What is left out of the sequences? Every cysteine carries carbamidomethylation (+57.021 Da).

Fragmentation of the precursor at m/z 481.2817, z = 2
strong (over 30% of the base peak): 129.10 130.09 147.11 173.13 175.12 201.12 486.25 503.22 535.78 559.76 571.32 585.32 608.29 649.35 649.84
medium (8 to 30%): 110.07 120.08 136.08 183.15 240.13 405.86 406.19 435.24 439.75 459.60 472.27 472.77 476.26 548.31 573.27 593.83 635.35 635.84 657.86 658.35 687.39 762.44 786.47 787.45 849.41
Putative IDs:
- GTVRLPYR: 0.90
Modifications: none
Calculated mass: 960.5505 Da
Matched intensity: 16%
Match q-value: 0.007
Order taken from the database: G1-R4, P6-Y7
Peak annotations: {"y1": 175.12, "y3": 435.24, "y4": 548.31, "b7": 787.45, "y5-NH3": 687.39, "y6-NH3": 786.47, "b3-H2O": 240.13, "p-H2O++": 472.27, "p-NH3++": 472.77, "Y immonium": 136.08}

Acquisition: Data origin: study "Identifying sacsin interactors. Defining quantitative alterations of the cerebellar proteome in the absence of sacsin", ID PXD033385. The study's record names Homo sapiens and Mus musculus. Recorded for this sample: strain: C57BL/6; material: cerebellum; genotype: wild type; extract: whole tissue lysate (8 M urea); method: Orbitrap Exploris 480. Protein digestion was performed with trypsin. Fragmentation type: HCD.